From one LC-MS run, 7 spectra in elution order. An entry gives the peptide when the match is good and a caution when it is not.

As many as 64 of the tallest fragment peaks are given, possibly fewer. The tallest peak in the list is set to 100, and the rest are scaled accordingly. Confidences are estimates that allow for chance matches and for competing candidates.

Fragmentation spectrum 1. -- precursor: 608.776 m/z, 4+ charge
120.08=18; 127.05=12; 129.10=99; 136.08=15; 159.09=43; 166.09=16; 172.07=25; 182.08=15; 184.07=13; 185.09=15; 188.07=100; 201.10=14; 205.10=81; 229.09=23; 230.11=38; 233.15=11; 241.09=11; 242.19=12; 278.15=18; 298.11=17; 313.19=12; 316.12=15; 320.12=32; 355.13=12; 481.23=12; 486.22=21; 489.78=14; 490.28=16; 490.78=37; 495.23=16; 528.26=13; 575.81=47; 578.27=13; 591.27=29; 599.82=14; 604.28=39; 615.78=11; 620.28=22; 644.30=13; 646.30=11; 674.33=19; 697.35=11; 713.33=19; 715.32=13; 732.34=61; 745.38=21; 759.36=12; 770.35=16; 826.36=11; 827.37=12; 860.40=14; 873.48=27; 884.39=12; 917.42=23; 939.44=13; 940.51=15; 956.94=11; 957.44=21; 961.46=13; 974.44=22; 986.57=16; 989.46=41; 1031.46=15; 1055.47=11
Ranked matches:
1) GGGGSGGGGR[Dimethyl]GGFPSGGGGGGGQQRAGDW 80%
Measured neutral mass: 2431.075 Da
Ion assignments:
120.08=18 [imm(F)]; 127.05=12 [unassigned]; 129.10=99 [unassigned]; 136.08=15 [unassigned]; 159.09=43 [imm(W)]; 166.09=16 [unassigned]; 172.07=25 [b3]; 182.08=15 [unassigned]; 184.07=13 [unassigned]; 185.09=15 [int PS]; 188.07=100 [unassigned]; 201.10=14 [a4]; 205.10=81 [y1]; 229.09=23 [b4]; 230.11=38 [unassigned]; 233.15=11 [unassigned]; 241.09=11 [unassigned]; 242.19=12 [unassigned]; 278.15=18 [unassigned]; 298.11=17 [b5-H2O]; 313.19=12 [unassigned]; 316.12=15 [b5]; 320.12=32 [y2]; 355.13=12 [b6-H2O]; 481.23=12 [unassigned]; 486.22=21 [b13-H2O(2+)]; 489.78=14 [unassigned]; 490.28=16 [unassigned]; 490.78=37 [unassigned]; 495.23=16 [b13(2+)]; 528.26=13 [unassigned]; 575.81=47 [unassigned]; 578.27=13 [b15-H2O(2+)]; 591.27=29 [unassigned]; 599.82=14 [unassigned]; 604.28=39 [y5]; 615.78=11 [b16(2+)]; 620.28=22 [unassigned]; 644.30=13 [b17(2+)]; 646.30=11 [unassigned]; 674.33=19 [unassigned]; 697.35=11 [unassigned]; 713.33=19 [unassigned]; 715.32=13 [y6-NH3]; 732.34=61 [y6]; 745.38=21 [unassigned]; 759.36=12 [unassigned]; 770.35=16 [unassigned]; 826.36=11 [unassigned]; 827.37=12 [unassigned]; 860.40=14 [y7]; 873.48=27 [unassigned]; 884.39=12 [unassigned]; 917.42=23 [y8]; 939.44=13 [unassigned]; 940.51=15 [unassigned]; 956.94=11 [unassigned]; 957.44=21 [unassigned]; 961.46=13 [a13]; 974.44=22 [y9]; 986.57=16 [unassigned]; 989.46=41 [b13]; 1031.46=15 [y10]; 1055.47=11 [unassigned]

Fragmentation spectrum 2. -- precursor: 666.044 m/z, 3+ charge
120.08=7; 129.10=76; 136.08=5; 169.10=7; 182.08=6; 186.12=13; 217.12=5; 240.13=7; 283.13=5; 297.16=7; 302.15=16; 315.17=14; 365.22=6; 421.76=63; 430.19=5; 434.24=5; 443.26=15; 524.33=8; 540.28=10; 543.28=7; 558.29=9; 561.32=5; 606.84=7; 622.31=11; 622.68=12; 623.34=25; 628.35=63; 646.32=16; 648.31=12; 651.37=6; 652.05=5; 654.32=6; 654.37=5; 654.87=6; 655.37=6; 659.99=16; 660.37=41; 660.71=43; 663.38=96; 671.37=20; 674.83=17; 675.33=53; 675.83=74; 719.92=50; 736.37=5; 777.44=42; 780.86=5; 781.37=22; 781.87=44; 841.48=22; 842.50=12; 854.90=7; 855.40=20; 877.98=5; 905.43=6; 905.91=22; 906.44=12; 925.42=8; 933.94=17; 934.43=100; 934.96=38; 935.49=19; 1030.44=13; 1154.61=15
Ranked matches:
1) KGEKDIPGLTDTTVPRRL 90%
Mods: none
Chemical formula: C86H150N26O28
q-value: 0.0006
Source protein: Small ribosomal subunit protein eS6 (RPS6, P62753)
Measured neutral mass: 1995.110 Da
Ion assignments:
120.08=7 [unassigned]; 129.10=76 [unassigned]; 136.08=5 [unassigned]; 169.10=7 [b2-NH3]; 182.08=6 [unassigned]; 186.12=13 [b2]; 217.12=5 [unassigned]; 240.13=7 [unassigned]; 283.13=5 [unassigned]; 297.16=7 [b3-H2O]; 302.15=16 [unassigned]; 315.17=14 [b3]; 365.22=6 [unassigned]; 421.76=63 [y7(2+)]; 430.19=5 [int GEKD]; 434.24=5 [unassigned]; 443.26=15 [b4]; 524.33=8 [y4-NH3]; 540.28=10 [b5-H2O]; 543.28=7 [unassigned]; 558.29=9 [b5]; 561.32=5 [y15(3+)]; 606.84=7 [unassigned]; 622.31=11 [unassigned]; 622.68=12 [unassigned]; 623.34=25 [y17(3+)]; 628.35=63 [unassigned]; 646.32=16 [unassigned]; 648.31=12 [unassigned]; 651.37=6 [unassigned]; 652.05=5 [unassigned]; 654.32=6 [unassigned]; 654.37=5 [y12-H2O(2+)]; 654.87=6 [y12-NH3(2+)]; 655.37=6 [unassigned]; 659.99=16 [unassigned]; 660.37=41 [precursor-NH3(3+)]; 660.71=43 [unassigned]; 663.38=96 [y12(2+)]; 671.37=20 [b6]; 674.83=17 [unassigned]; 675.33=53 [unassigned]; 675.83=74 [unassigned]; 719.92=50 [y13(2+)]; 736.37=5 [unassigned]; 777.44=42 [y14(2+)]; 780.86=5 [unassigned]; 781.37=22 [unassigned]; 781.87=44 [unassigned]; 841.48=22 [y15(2+)]; 842.50=12 [unassigned]; 854.90=7 [unassigned]; 855.40=20 [unassigned]; 877.98=5 [unassigned]; 905.43=6 [unassigned]; 905.91=22 [unassigned]; 906.44=12 [unassigned]; 925.42=8 [unassigned]; 933.94=17 [unassigned]; 934.43=100 [unassigned]; 934.96=38 [unassigned]; 935.49=19 [unassigned]; 1030.44=13 [unassigned]; 1154.61=15 [b11]

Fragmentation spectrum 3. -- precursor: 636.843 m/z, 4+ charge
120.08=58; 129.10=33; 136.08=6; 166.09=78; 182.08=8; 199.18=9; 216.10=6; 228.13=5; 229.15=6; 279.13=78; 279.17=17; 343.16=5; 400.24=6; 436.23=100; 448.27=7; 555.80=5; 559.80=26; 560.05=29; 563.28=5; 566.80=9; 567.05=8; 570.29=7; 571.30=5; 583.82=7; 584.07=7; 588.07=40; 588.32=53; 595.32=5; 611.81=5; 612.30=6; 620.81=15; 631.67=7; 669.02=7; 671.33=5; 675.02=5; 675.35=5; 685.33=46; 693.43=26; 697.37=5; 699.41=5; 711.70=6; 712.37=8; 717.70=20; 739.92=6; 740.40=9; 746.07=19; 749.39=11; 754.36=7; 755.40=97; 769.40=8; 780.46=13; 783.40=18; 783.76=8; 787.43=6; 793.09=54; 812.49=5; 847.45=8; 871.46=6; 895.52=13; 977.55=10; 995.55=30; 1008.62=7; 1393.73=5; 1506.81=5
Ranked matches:
1) NMVVRRDPGNTEPVKAKEELIF via the M+2 peak 90%
Mods: none
Chemical formula: C111H184N32O34S
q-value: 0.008
Source protein: Pre-rRNA-processing protein TSR1 homolog (TSR1, Q2NL82)
Measured neutral mass: 2543.343 Da (M+2 peak)
Ion assignments:
120.08=58 [imm(F)]; 129.10=33 [unassigned]; 136.08=6 [unassigned]; 166.09=78 [y1]; 182.08=8 [unassigned]; 199.18=9 [unassigned]; 216.10=6 [int NT]; 228.13=5 [unassigned]; 229.15=6 [unassigned]; 279.13=78 [unassigned]; 279.17=17 [y2]; 343.16=5 [unassigned]; 400.24=6 [unassigned]; 436.23=100 [b7(2+)]; 448.27=7 [unassigned]; 555.80=5 [unassigned]; 559.80=26 [unassigned]; 560.05=29 [unassigned]; 563.28=5 [unassigned]; 566.80=9 [unassigned]; 567.05=8 [unassigned]; 570.29=7 [b10(2+)]; 571.30=5 [unassigned]; 583.82=7 [unassigned]; 584.07=7 [unassigned]; 588.07=40 [unassigned]; 588.32=53 [unassigned]; 595.32=5 [unassigned]; 611.81=5 [b11-H2O(2+)]; 612.30=6 [b11-NH3(2+)]; 620.81=15 [b11(2+)]; 631.67=7 [b17(3+)]; 669.02=7 [unassigned]; 671.33=5 [unassigned]; 675.02=5 [unassigned]; 675.35=5 [unassigned]; 685.33=46 [b12(2+)]; 693.43=26 [unassigned]; 697.37=5 [unassigned]; 699.41=5 [unassigned]; 711.70=6 [unassigned]; 712.37=8 [unassigned]; 717.70=20 [b19(3+)]; 739.92=6 [unassigned]; 740.40=9 [unassigned]; 746.07=19 [unassigned]; 749.39=11 [unassigned]; 754.36=7 [unassigned]; 755.40=97 [b20(3+)]; 769.40=8 [unassigned]; 780.46=13 [unassigned]; 783.40=18 [b14(2+)]; 783.76=8 [unassigned]; 787.43=6 [unassigned]; 793.09=54 [b21(3+)]; 812.49=5 [unassigned]; 847.45=8 [unassigned]; 871.46=6 [b7]; 895.52=13 [unassigned]; 977.55=10 [unassigned]; 995.55=30 [unassigned]; 1008.62=7 [unassigned]; 1393.73=5 [unassigned]; 1506.81=5 [unassigned]

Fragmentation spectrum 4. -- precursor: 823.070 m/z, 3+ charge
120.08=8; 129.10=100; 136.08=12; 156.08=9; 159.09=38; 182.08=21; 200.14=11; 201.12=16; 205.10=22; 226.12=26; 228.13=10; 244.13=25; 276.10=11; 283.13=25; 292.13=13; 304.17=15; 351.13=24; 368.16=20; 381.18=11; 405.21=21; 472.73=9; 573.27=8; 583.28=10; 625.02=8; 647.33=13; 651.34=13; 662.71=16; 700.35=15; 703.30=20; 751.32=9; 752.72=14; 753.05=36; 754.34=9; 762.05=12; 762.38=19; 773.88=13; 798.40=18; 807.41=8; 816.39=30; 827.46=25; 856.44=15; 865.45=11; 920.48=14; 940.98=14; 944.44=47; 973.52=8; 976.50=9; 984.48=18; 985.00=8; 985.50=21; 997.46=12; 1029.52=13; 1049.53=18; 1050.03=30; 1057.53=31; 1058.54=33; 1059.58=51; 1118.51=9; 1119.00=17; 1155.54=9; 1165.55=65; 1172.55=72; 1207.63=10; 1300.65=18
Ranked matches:
1) NSTREDLQLDKPASGVKEEWY via the M+2 peak 99%
Mods: none
Chemical formula: C107H165N29O38
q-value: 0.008
Source protein: General transcription factor II-I (GTF2I, P78347)
Measured neutral mass: 2466.188 Da (M+2 peak)
Ion assignments:
120.08=8 [unassigned]; 129.10=100 [unassigned]; 136.08=12 [imm(Y)]; 156.08=9 [unassigned]; 159.09=38 [imm(W)]; 182.08=21 [y1]; 200.14=11 [unassigned]; 201.12=16 [unassigned]; 205.10=22 [unassigned]; 226.12=26 [unassigned]; 228.13=10 [unassigned]; 244.13=25 [int DK]; 276.10=11 [unassigned]; 283.13=25 [unassigned]; 292.13=13 [unassigned]; 304.17=15 [unassigned]; 351.13=24 [unassigned]; 368.16=20 [y2]; 381.18=11 [unassigned]; 405.21=21 [unassigned]; 472.73=9 [b8(2+)]; 573.27=8 [int KEEW]; 583.28=10 [y10(2+)]; 625.02=8 [unassigned]; 647.33=13 [y11(2+)]; 651.34=13 [unassigned]; 662.71=16 [unassigned]; 700.35=15 [unassigned]; 703.30=20 [b6]; 751.32=9 [unassigned]; 752.72=14 [unassigned]; 753.05=36 [unassigned]; 754.34=9 [y5]; 762.05=12 [unassigned]; 762.38=19 [unassigned]; 773.88=13 [unassigned]; 798.40=18 [unassigned]; 807.41=8 [unassigned]; 816.39=30 [b7]; 827.46=25 [unassigned]; 856.44=15 [b16(2+)]; 865.45=11 [unassigned]; 920.48=14 [b17(2+)]; 940.98=14 [unassigned]; 944.44=47 [b8]; 973.52=8 [unassigned]; 976.50=9 [b18-NH3(2+)]; 984.48=18 [unassigned]; 985.00=8 [b18(2+)]; 985.50=21 [b18(2+)+i]; 997.46=12 [y8]; 1029.52=13 [unassigned]; 1049.53=18 [b19(2+)]; 1050.03=30 [b19(2+)+i]; 1057.53=31 [b9]; 1058.54=33 [b9+i]; 1059.58=51 [unassigned]; 1118.51=9 [unassigned]; 1119.00=17 [unassigned]; 1155.54=9 [b10-NH3]; 1165.55=65 [y10]; 1172.55=72 [b10]; 1207.63=10 [unassigned]; 1300.65=18 [b11]

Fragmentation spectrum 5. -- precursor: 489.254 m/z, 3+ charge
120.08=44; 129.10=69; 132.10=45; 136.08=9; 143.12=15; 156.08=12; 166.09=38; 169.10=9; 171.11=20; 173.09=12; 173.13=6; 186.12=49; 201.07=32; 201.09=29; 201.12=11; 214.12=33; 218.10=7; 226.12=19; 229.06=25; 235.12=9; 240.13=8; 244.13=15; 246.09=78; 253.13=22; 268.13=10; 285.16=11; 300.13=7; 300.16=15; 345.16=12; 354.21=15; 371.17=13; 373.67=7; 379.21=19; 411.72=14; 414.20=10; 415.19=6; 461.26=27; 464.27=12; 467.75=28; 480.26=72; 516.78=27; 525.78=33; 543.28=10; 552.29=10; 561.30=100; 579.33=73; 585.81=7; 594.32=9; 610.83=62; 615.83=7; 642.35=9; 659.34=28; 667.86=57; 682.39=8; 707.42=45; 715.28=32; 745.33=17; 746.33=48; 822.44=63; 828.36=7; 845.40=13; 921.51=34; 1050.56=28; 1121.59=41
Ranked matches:
1) MNVAEVDKVTGRF 99%
Mods: none
Chemical formula: C63H104N18O20S
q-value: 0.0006
Source protein: Small ribosomal subunit protein eS21 (RPS21, P63220)
Measured neutral mass: 1464.740 Da
Ion assignments:
120.08=44 [imm(F)]; 129.10=69 [unassigned]; 132.10=45 [unassigned]; 136.08=9 [unassigned]; 143.12=15 [int VA-CO]; 156.08=12 [unassigned]; 166.09=38 [y1]; 169.10=9 [unassigned]; 171.11=20 [int VA]; 173.09=12 [int AE-CO]; 173.13=6 [int VT-CO]; 186.12=49 [int NV-CO]; 201.07=32 [unassigned]; 201.09=29 [int AE]; 201.12=11 [int VT]; 214.12=33 [int NV]; 218.10=7 [a2]; 226.12=19 [unassigned]; 229.06=25 [b2-NH3]; 235.12=9 [unassigned]; 240.13=8 [unassigned]; 244.13=15 [int DK]; 246.09=78 [b2]; 253.13=22 [unassigned]; 268.13=10 [unassigned]; 285.16=11 [int NVA]; 300.13=7 [unassigned]; 300.16=15 [unassigned]; 345.16=12 [b3]; 354.21=15 [y6(2+)]; 371.17=13 [unassigned]; 373.67=7 [unassigned]; 379.21=19 [y3]; 411.72=14 [y7(2+)]; 414.20=10 [int NVAE]; 415.19=6 [int AEVD]; 461.26=27 [y8(2+)]; 464.27=12 [unassigned]; 467.75=28 [unassigned]; 480.26=72 [y4]; 516.78=27 [y9-H2O(2+)]; 525.78=33 [y9(2+)]; 543.28=10 [unassigned]; 552.29=10 [y10-H2O(2+)]; 561.30=100 [y10(2+)]; 579.33=73 [y5]; 585.81=7 [unassigned]; 594.32=9 [unassigned]; 610.83=62 [y11(2+)]; 615.83=7 [unassigned]; 642.35=9 [unassigned]; 659.34=28 [y12-NH3(2+)]; 667.86=57 [y12(2+)]; 682.39=8 [unassigned]; 707.42=45 [y6]; 715.28=32 [unassigned]; 745.33=17 [unassigned]; 746.33=48 [unassigned]; 822.44=63 [y7]; 828.36=7 [unassigned]; 845.40=13 [unassigned]; 921.51=34 [y8]; 1050.56=28 [y9]; 1121.59=41 [y10]

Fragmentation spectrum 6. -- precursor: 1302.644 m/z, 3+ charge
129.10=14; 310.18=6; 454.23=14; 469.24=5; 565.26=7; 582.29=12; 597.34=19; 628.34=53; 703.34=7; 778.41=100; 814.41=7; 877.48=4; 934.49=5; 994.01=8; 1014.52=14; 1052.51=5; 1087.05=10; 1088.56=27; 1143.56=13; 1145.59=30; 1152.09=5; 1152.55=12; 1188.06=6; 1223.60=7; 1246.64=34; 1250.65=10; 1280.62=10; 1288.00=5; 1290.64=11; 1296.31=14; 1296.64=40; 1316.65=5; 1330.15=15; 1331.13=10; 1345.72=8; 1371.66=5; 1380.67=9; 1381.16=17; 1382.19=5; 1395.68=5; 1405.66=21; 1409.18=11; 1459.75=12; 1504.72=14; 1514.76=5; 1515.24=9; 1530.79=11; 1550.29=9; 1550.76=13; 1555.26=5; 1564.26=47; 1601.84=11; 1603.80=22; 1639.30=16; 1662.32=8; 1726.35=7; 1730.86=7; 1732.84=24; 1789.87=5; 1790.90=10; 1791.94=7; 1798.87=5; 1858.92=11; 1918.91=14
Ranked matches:
1) LRSVGDGETVEFDVVEGEKGAEAANVTGPGGVPVQGSKY via the M+1 peak 99%
Mods: none
Chemical formula: C168H266N46O61
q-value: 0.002
Source protein: Y-box-binding protein 1 (YBX1, P67809)
Measured neutral mass: 3904.910 Da (M+1 peak)
Ion assignments:
129.10=14 [unassigned]; 310.18=6 [y2]; 454.23=14 [y4]; 469.24=5 [int PVQGS]; 565.26=7 [y5-NH3]; 582.29=12 [y5]; 597.34=19 [int PVQGSK]; 628.34=53 [b6]; 703.34=7 [b13(2+)]; 778.41=100 [y7]; 814.41=7 [b8]; 877.48=4 [y8]; 934.49=5 [y9]; 994.01=8 [y21(2+)]; 1014.52=14 [b10]; 1052.51=5 [b20(2+)]; 1087.05=10 [y23(2+)]; 1088.56=27 [y11]; 1143.56=13 [b11]; 1145.59=30 [y12]; 1152.09=5 [unassigned]; 1152.55=12 [b22(2+)]; 1188.06=6 [b23(2+)]; 1223.60=7 [b24(2+)]; 1246.64=34 [y13]; 1250.65=10 [y26(2+)]; 1280.62=10 [b25(2+)]; 1288.00=5 [unassigned]; 1290.64=11 [b12]; 1296.31=14 [precursor-H2O(3+)]; 1296.64=40 [precursor-NH3(3+)]; 1316.65=5 [unassigned]; 1330.15=15 [b26(2+)]; 1331.13=10 [unassigned]; 1345.72=8 [y14]; 1371.66=5 [b27-H2O(2+)]; 1380.67=9 [b27(2+)]; 1381.16=17 [b27(2+)+i]; 1382.19=5 [unassigned]; 1395.68=5 [unassigned]; 1405.66=21 [b13]; 1409.18=11 [b28(2+)]; 1459.75=12 [y15]; 1504.72=14 [b14]; 1514.76=5 [unassigned]; 1515.24=9 [unassigned]; 1530.79=11 [y16]; 1550.29=9 [unassigned]; 1550.76=13 [unassigned]; 1555.26=5 [b32-H2O(2+)]; 1564.26=47 [b32(2+)]; 1601.84=11 [y17]; 1603.80=22 [b15]; 1639.30=16 [y33(2+)]; 1662.32=8 [b34(2+)]; 1726.35=7 [b35(2+)]; 1730.86=7 [y18]; 1732.84=24 [b16]; 1789.87=5 [b17]; 1790.90=10 [unassigned]; 1791.94=7 [unassigned]; 1798.87=5 [unassigned]; 1858.92=11 [y20]; 1918.91=14 [b18]

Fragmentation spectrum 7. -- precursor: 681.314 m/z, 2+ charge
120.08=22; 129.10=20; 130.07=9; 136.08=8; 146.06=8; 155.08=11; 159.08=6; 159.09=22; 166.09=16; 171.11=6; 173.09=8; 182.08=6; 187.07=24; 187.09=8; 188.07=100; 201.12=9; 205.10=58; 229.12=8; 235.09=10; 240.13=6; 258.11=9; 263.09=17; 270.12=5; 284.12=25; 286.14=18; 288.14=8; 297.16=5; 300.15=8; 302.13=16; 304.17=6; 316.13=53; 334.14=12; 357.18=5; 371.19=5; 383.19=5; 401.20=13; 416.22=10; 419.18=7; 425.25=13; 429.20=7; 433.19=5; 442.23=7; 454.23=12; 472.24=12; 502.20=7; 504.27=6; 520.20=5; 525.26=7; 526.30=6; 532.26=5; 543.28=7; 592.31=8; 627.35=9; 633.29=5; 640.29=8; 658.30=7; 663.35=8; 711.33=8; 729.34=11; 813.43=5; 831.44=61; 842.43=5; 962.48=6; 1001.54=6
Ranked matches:
1) ATEVAADALGEEW 99%
Mods: none
Chemical formula: C59H88N14O23
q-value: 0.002
Source protein: Small ribosomal subunit protein eS6 (RPS6, P62753)
Measured neutral mass: 1360.613 Da
Ion assignments:
120.08=22 [unassigned]; 129.10=20 [unassigned]; 130.07=9 [unassigned]; 136.08=8 [unassigned]; 146.06=8 [unassigned]; 155.08=11 [b2-H2O]; 159.08=6 [unassigned]; 159.09=22 [imm(W)]; 166.09=16 [unassigned]; 171.11=6 [unassigned]; 173.09=8 [b2]; 182.08=6 [unassigned]; 187.07=24 [unassigned]; 187.09=8 [unassigned]; 188.07=100 [unassigned]; 201.12=9 [unassigned]; 205.10=58 [y1]; 229.12=8 [unassigned]; 235.09=10 [unassigned]; 240.13=6 [unassigned]; 258.11=9 [int AAD]; 263.09=17 [unassigned]; 270.12=5 [unassigned]; 284.12=25 [b3-H2O]; 286.14=18 [unassigned]; 288.14=8 [unassigned]; 297.16=5 [unassigned]; 300.15=8 [int EVA]; 302.13=16 [unassigned]; 304.17=6 [unassigned]; 316.13=53 [y2-H2O]; 334.14=12 [y2]; 357.18=5 [int VAAD]; 371.19=5 [int EVAA]; 383.19=5 [b4-H2O]; 401.20=13 [b4]; 416.22=10 [unassigned]; 419.18=7 [unassigned]; 425.25=13 [unassigned]; 429.20=7 [int LGEE]; 433.19=5 [unassigned]; 442.23=7 [unassigned]; 454.23=12 [b5-H2O]; 472.24=12 [b5]; 502.20=7 [y4-H2O]; 504.27=6 [unassigned]; 520.20=5 [y4]; 525.26=7 [b6-H2O]; 526.30=6 [unassigned]; 532.26=5 [unassigned]; 543.28=7 [b6]; 592.31=8 [unassigned]; 627.35=9 [unassigned]; 633.29=5 [y5]; 640.29=8 [b7-H2O]; 658.30=7 [b7]; 663.35=8 [unassigned]; 711.33=8 [b8-H2O]; 729.34=11 [b8]; 813.43=5 [unassigned]; 831.44=61 [unassigned]; 842.43=5 [b9]; 962.48=6 [unassigned]; 1001.54=6 [unassigned]

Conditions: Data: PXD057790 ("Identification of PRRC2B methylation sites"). Organism(s): Homo sapiens. Cleavage enzyme: chymotrypsin. Peptides were fragmented with HCD and the spectra were recorded on Q Exactive.